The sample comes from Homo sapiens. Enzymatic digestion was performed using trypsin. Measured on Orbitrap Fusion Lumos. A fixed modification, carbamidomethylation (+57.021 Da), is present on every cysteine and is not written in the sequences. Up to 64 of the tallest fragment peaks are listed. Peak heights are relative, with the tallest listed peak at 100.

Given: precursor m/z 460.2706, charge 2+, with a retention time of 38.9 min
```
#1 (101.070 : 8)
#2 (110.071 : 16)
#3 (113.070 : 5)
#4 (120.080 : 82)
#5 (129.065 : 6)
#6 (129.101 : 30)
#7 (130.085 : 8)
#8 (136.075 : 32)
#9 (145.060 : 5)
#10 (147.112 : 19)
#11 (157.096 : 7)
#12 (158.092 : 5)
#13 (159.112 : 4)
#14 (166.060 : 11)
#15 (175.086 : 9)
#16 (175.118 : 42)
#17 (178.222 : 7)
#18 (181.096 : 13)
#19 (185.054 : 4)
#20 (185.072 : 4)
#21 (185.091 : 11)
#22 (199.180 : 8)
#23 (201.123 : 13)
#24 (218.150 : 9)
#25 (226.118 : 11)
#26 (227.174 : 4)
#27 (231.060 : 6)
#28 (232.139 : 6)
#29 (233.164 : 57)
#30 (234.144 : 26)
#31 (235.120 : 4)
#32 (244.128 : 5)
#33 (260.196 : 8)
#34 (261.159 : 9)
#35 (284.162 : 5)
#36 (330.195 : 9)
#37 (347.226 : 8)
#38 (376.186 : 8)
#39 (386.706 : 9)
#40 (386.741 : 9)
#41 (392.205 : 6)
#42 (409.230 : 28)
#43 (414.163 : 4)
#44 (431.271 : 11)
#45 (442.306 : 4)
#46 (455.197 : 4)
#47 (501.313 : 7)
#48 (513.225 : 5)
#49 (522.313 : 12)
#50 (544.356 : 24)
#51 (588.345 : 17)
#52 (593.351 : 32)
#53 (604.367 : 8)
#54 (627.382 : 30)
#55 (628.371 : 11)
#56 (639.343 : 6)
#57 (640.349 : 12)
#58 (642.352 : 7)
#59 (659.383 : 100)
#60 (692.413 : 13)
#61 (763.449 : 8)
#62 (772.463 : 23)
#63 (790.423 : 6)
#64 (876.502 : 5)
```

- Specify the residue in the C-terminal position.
  That is arginine (R).

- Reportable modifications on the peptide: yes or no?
  No, none.

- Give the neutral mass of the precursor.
  With 1.00728 as the proton mass, (m/z − 1.00728) × 2 = 918.527 Da.

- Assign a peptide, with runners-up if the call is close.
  {"FLDIQKR": "95%"}

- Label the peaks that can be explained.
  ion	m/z
y5	659.383
immonium F	120.080
a2	233.164
y1	175.118
y4	544.356
y6	772.463
y3	431.271
b2	261.159
y5(2+)	330.195
y6(2+)	386.741
b3	376.186
immonium Q	101.070
y5-17	642.352
y1-17	158.092

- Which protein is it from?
  NADH dehydrogenase [ubiquinone] iron-sulfur protein 5 (NDUFS5, O43920), residues 3 to 9.